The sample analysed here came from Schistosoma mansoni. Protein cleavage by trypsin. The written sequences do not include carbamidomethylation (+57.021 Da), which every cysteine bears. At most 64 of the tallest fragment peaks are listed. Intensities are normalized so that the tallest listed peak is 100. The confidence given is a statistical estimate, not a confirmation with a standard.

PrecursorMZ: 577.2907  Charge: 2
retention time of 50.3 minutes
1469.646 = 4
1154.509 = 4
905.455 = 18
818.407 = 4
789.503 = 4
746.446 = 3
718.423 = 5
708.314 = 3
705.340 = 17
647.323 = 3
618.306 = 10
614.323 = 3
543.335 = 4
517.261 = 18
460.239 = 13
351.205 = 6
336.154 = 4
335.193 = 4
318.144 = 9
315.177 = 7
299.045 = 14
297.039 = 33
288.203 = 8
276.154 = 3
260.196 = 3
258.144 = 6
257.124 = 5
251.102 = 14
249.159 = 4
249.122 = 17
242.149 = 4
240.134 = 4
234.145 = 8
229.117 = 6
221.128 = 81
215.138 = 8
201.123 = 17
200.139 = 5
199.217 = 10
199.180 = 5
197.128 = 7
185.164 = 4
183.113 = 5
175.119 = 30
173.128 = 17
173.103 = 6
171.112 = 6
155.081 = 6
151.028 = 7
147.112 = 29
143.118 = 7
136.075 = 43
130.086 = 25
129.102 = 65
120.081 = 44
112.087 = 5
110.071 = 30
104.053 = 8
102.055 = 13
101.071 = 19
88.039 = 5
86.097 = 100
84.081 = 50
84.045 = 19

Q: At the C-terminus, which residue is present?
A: It is lysine (K).

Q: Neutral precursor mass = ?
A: Multiplying (m/z − 1.00728) by 2 gives a neutral mass of 1152.567 Da.

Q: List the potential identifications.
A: TFSLSTGPSEK (very high)

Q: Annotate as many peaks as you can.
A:
- imm L/I, 86.097
- a2, 221.128
- y1-18, 129.102
- imm K-17, 84.081
- imm F, 120.081
- y1, 147.112
- y1-17, 130.086
- imm E-18, 84.045
- y5, 517.261
- y9, 905.455
- int(SL), 201.123
- y7, 705.340
- int(SL-28), 173.128
- b2, 249.122
- imm E, 102.055
- y4, 460.239
- y6, 618.306
- b3-18, 318.144
- int(GP), 155.081
- y2-18, 258.144
- int(SL-18), 183.113
- b3, 336.154
- y2, 276.154

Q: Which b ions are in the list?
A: b2 and b3.

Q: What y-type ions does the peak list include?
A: y1, y2, y4, y5, y6, y7 and y9.

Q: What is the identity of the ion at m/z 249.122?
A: The peak at m/z 249.122 comes from b2, that is, the first 2 residues (TF), charge 1+.

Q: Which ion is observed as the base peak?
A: The ion imm L/I accounts for m/z 86.097: the immonium ion of leucine or isoleucine.